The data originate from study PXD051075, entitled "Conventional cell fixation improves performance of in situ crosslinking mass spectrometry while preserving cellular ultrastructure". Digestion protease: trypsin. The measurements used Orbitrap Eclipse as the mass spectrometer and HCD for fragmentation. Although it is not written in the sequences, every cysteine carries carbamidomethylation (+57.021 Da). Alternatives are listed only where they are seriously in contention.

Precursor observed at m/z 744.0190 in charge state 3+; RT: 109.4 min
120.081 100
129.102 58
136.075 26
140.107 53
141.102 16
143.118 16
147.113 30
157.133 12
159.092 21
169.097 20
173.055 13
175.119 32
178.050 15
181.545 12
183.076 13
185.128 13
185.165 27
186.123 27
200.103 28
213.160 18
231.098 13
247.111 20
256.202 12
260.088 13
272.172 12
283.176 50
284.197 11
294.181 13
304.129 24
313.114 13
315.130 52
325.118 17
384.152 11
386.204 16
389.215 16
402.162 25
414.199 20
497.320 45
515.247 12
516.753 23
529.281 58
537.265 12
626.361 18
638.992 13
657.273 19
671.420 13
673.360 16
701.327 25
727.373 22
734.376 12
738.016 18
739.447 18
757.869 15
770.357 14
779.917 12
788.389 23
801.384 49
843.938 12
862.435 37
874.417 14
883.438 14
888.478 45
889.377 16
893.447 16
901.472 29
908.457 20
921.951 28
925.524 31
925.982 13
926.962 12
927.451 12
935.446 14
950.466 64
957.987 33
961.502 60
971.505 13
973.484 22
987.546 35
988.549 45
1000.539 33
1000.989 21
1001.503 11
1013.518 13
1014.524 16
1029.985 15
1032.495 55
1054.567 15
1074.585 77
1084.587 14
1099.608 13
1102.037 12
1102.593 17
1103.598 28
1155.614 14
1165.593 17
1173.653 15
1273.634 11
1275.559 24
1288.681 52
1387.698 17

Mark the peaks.
147.11 -> y1 +K | 294.18 -> y2 +F | 537.27 -> y4 +EN | 701.33 -> y11++ | 757.87 -> y12++ +I | 801.38 -> y13++ +S | 893.45 -> y14++ +K[Propionyl] | 921.95 -> y15++ +G | 950.47 -> y16++ +G | 1000.99 -> y17++ +T | 173.06 -> b2 +GD | 129.10 -> y1-H2O | 313.11 -> b4-H2O | 738.02 -> p-H2O+++ | 120.08 -> imm. F | 136.08 -> imm. Y

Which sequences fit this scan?
GDGTGGK[Propionyl]SIYGERFPDENFK (prob. 90%)